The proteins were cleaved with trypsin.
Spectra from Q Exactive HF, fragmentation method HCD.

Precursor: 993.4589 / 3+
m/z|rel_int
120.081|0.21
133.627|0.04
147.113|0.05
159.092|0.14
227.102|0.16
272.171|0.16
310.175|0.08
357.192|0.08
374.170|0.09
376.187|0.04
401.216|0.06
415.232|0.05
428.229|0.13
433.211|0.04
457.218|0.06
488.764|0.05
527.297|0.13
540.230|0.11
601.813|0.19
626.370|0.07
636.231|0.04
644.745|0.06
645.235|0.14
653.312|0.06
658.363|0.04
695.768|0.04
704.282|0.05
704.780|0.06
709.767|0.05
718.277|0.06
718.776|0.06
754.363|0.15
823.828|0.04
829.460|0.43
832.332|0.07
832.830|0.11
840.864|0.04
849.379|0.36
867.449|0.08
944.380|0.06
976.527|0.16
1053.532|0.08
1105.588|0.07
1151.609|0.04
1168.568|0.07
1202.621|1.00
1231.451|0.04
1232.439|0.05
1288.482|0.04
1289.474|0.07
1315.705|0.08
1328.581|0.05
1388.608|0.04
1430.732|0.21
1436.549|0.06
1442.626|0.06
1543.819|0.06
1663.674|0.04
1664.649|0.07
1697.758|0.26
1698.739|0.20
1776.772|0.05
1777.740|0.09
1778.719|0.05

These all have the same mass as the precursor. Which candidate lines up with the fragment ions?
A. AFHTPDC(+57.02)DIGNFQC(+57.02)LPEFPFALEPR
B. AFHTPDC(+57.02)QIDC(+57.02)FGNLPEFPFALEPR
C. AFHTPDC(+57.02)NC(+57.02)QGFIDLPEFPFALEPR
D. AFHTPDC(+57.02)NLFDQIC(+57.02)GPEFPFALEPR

It's C: AFHTPDC(+57.02)NC(+57.02)QGFIDLPEFPFALEPR.

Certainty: 99%
Ion assignments: 1202.621 y10, 829.460 y7, 120.081 imm F, 1430.732 y12, 601.813 y10^2, 272.171 y2, 227.102 int(PE), 976.527 y8, 832.830 b14^2 13C, 374.170 int(PEF), 1315.705 y11, 832.332 b14^2, 1105.588 y9, 457.218 b4, 1543.819 y13, 718.776 b12^2 13C, 718.277 b12^2, 401.216 y3, 644.745 b11^2, 488.764 y8^2, 1776.772 b15, 415.232 y7^2, 709.767 b12-NH3^2, 1663.674 b14, 1288.482 b11, 636.231 b11-NH3^2, 658.363 y11^2, 433.211 int(GFID), 1231.451 b10, 376.187 int(FID), 823.828 b14-NH3^2